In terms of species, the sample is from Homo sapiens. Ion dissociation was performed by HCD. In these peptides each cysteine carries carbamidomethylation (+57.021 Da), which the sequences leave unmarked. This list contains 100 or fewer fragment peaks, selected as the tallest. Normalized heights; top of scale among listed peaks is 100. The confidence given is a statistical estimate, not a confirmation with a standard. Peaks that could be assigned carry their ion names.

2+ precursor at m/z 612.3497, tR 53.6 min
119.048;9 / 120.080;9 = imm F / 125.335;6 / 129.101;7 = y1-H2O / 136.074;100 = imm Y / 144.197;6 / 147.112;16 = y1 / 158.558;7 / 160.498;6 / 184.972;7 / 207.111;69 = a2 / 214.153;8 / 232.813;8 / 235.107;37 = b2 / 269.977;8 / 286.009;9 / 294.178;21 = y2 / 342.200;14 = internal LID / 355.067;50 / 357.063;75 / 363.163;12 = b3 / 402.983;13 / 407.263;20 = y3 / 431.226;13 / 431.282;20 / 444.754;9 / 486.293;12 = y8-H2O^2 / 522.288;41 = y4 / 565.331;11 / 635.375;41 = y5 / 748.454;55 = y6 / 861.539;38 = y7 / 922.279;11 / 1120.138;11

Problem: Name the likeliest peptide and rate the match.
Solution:
- YAQLLIDLFK [0.99]

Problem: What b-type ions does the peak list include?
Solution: b2 and b3.

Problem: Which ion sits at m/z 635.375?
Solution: Assignment for m/z 635.375: y5, i.e. the last 5 residues (IDLFK), charge 1+.